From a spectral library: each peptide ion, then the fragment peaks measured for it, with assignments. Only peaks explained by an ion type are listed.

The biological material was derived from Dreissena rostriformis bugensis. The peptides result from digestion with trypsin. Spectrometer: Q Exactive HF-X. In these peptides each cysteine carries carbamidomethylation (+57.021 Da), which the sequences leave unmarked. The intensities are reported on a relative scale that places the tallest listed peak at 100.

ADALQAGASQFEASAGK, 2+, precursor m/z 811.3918
258.108 ... 100.00 b_3; 1123.539 ... 64.70 y_12; 1052.498 ... 59.03 y_11; 924.440 ... 24.21 y_9; 129.102 ... 23.00 y_1-H2O
433.242 ... 22.69 y_5; 187.071 ... 19.60 b_2; 371.192 ... 18.95 b_4; 709.351 ... 17.83 y_7; 362.203 ... 17.55 y_4
1234.573 ... 15.97 y_13-NH3; 562.280 ... 14.79 y_6; 617.296 ... 14.44 y_13-H2O++; 995.479 ... 14.11 y_10; 242.150 ... 14.09 internal LQ
343.197 ... 13.82 a_4; 204.134 ... 13.13 y_2; 313.187 ... 12.57 internal ALQ; 147.113 ... 11.97 y_1; 275.171 ... 11.40 y_3
101.071 ... 11.36 imm Q; 1251.599 ... 10.69 y_13; 185.128 ... 10.37 internal AL; 837.402 ... 8.34 y_8; 200.102 ... 7.12 internal QA
120.081 ... 6.82 imm F; 157.133 ... 6.06 internal AL-CO; 230.115 ... 5.94 a_3; 172.107 ... 5.89 internal QA-CO; 198.088 ... 5.68 internal SQ-H2O
570.283 ... 5.24 b_6; 216.099 ... 5.07 internal SQ; 186.125 ... 4.39 y_2-H2O; 300.155 ... 3.99 internal DAL
Match probability: 0.99

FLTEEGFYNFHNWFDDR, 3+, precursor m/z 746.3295
120.081 ... 100.00 imm F; 233.166 ... 57.52 a_2; 290.147 ... 39.40 y_2; 989.418 ... 28.74 y_7; 175.120 ... 28.52 y_1
136.076 ... 26.49 imm Y; 852.362 ... 25.34 y_6; 261.160 ... 21.26 b_2; 738.316 ... 14.40 y_5; 231.097 ... 14.37 internal TE
203.103 ... 10.88 internal TE-CO; 1250.533 ... 10.81 y_9; 110.072 ... 9.81 imm H; 552.243 ... 9.34 y_4; 1136.490 ... 9.25 y_8
809.850 ... 8.50 y_12++ M+1; 159.092 ... 7.01 imm W; 809.349 ... 6.99 y_12++; 197.129 ... 6.45 internal LT-H2O; 865.365 ... 6.38 y_13-NH3++
707.305 ... 6.30 y_10++; 405.177 ... 5.18 y_3; 835.330 ... 5.14 y_6-NH3; 741.338 ... 5.00 b_12-H2O++; 360.142 ... 4.67 internal TEE
1413.604 ... 4.60 y_10; 334.140 ... 4.60 internal EGF; 213.088 ... 4.21 internal TE-H2O; 102.055 ... 3.50 imm E; 215.141 ... 3.48 internal LT
698.784 ... 3.27 y_10-NH3++
Match probability: 0.99

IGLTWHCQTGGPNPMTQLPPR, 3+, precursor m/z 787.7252
939.507 ... 100.00 y_8; 369.223 ... 84.02 y_3; 711.414 ... 66.68 y_6; 212.103 ... 29.70 internal GGP; 482.307 ... 28.01 y_4
1211.557 ... 26.01 b_11; 175.119 ... 25.94 y_1; 470.258 ... 19.22 y_8++; 842.463 ... 19.21 y_7; 610.361 ... 17.68 y_5
272.167 ... 15.90 y_2; 110.071 ... 15.42 imm H; 1422.644 ... 13.36 b_13; 352.195 ... 12.12 y_3-NH3; 159.090 ... 11.21 imm W
1154.519 ... 10.79 b_10; 171.113 ... 10.47 b_2; 458.206 ... 9.54 internal PMTQ; 1097.503 ... 9.38 b_9; 708.380 ... 9.30 b_6
153.101 ... 8.87 b_2-H2O; 571.285 ... 8.43 internal PMTQL; 104.053 ... 8.32 imm M; 996.454 ... 8.20 b_8; 269.123 ... 7.84 internal GPN
711.819 ... 6.81 b_13++; 101.071 ... 6.60 imm Q; 133.043 ... 5.91 imm C(cam); 1405.640 ... 5.84 b_13-NH3
Match probability: 0.99

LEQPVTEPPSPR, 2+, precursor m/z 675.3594
979.520 ... 100.00 y_9; 553.309 ... 86.67 y_5; 545.287 ... 32.32 y_10-H2O++; 783.399 ... 27.27 y_7; 101.071 ... 26.49 imm Q
215.139 ... 25.76 a_2; 243.134 ... 22.97 b_2; 175.119 ... 11.77 y_1; 371.192 ... 11.17 b_3; 882.470 ... 11.09 y_8
169.134 ... 9.41 internal PV-CO; 197.128 ... 8.59 internal PV; 536.285 ... 8.24 y_5-NH3; 682.355 ... 8.19 y_6; 102.055 ... 7.48 imm E
240.099 ... 6.65 internal EQ-H2O; 490.265 ... 5.72 y_9++; 258.109 ... 4.65 internal EQ; 456.256 ... 4.63 y_4; 1090.543 ... 4.62 y_10-NH3
427.220 ... 4.35 internal PVTE; 666.848 ... 4.02 precursor-NH3++; 1107.573 ... 4.01 y_10; 280.166 ... 3.78 internal PVT-H2O; 298.176 ... 3.66 internal PVT
183.113 ... 2.98 internal VT-H2O; 226.119 ... 2.88 internal QP; 201.124 ... 2.88 internal VT; 272.172 ... 2.87 y_2; 481.259 ... 2.84 y_9-H2O++
962.499 ... 2.53 y_9-NH3
Match probability: 0.99

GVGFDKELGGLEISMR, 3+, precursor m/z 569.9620
129.102 ... 100.00 a_2; 120.081 ... 42.38 imm F; 506.276 ... 31.86 y_4; 862.445 ... 31.81 y_8; 635.315 ... 30.20 y_5
393.192 ... 27.47 y_3; 175.119 ... 27.05 y_1; 975.532 ... 24.73 y_9; 157.097 ... 17.81 b_2; 1104.575 ... 15.70 y_10
143.118 ... 11.47 internal LG-CO; 102.055 ... 10.67 imm E; 244.130 ... 9.88 internal DK; 805.420 ... 8.63 y_7; 776.387 ... 7.81 y_14++
960.479 ... 7.72 b_10; 215.139 ... 7.19 internal EL-CO; 177.102 ... 6.45 internal GF-CO; 214.118 ... 5.71 b_3; 201.124 ... 5.66 internal IS
129.113 ... 5.44 imm R; 733.347 ... 4.62 b_7; 320.123 ... 4.16 internal GFD; 243.135 ... 4.04 internal EL; 158.092 ... 4.03 y_1-NH3
205.098 ... 3.88 internal GF; 183.111 ... 3.87 internal IS-H2O; 171.112 ... 3.75 internal LG; 228.136 ... 3.60 internal LGG; 376.170 ... 3.60 y_3-NH3
245.130 ... 3.25 y_4-NH3++; 300.155 ... 3.12 internal ELG
Match probability: 0.99

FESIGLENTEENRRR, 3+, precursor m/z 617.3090
120.081 ... 100.00 imm F; 787.405 ... 68.74 y_13++; 249.123 ... 65.16 a_2; 687.348 ... 56.72 y_11++; 175.119 ... 55.03 y_1
277.118 ... 44.31 b_2; 778.892 ... 34.55 y_13-NH3++; 678.835 ... 23.21 y_11-NH3++; 346.139 ... 19.58 b_3-H2O; 244.165 ... 18.85 y_3++
743.890 ... 17.71 y_12++; 173.128 ... 17.19 internal SI-CO; 364.150 ... 17.05 b_3; 678.344 ... 12.53 y_11-H2O++; 778.398 ... 12.23 y_13-H2O++
102.055 ... 11.68 imm E; 201.124 ... 10.17 internal SI; 735.370 ... 9.59 y_12-NH3++; 537.773 ... 8.82 y_8++; 843.416 ... 8.43 y_14-NH3++
602.295 ... 8.18 y_9++; 758.378 ... 7.37 b_7-H2O; 217.082 ... 7.13 internal ES; 244.092 ... 5.02 internal EN; 529.259 ... 4.99 y_8-NH3++
171.113 ... 4.94 internal IG; 593.293 ... 4.67 y_9-H2O++; 143.118 ... 4.56 internal IG-CO; 199.072 ... 4.42 internal ES-H2O; 991.469 ... 4.38 b_9
Match probability: 0.99